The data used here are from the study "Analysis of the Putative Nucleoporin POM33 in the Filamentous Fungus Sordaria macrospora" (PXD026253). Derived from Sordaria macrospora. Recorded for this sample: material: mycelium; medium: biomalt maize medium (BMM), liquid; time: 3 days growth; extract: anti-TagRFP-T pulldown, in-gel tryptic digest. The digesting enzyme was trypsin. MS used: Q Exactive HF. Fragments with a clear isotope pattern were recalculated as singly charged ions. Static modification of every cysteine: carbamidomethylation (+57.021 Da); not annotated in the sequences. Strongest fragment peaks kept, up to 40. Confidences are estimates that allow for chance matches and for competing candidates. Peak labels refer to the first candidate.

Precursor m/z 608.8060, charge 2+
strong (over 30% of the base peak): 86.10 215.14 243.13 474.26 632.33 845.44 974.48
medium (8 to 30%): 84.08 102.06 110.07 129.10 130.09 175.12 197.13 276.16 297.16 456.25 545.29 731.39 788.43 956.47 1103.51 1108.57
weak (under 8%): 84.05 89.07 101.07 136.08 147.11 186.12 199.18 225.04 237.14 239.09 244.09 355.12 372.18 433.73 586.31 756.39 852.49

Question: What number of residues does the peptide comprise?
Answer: 12 residues in total.

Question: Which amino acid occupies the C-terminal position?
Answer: Lysine (K)

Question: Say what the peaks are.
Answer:
y1: 147.11
y2: 276.16
y4: 474.26
y5: 545.29
y6: 632.33
y7: 731.39
y9: 845.44
y10: 974.48
y11: 1103.51
b2: 243.13
b3: 372.18
y1-H2O: 129.10
y1-NH3: 130.09
y4-H2O: 456.25
y10-H2O: 956.47
a2: 215.14
int EGG: 244.09
immonium E-H2O: 84.05
immonium K-NH3: 84.08
immonium L/I: 86.10
immonium E: 102.06

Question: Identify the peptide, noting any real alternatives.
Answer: LEEGGVSAPTEK
Conf.: 0.99

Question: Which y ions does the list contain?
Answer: y1, y2, y4, y5, y6, y7, y9, y10 and y11.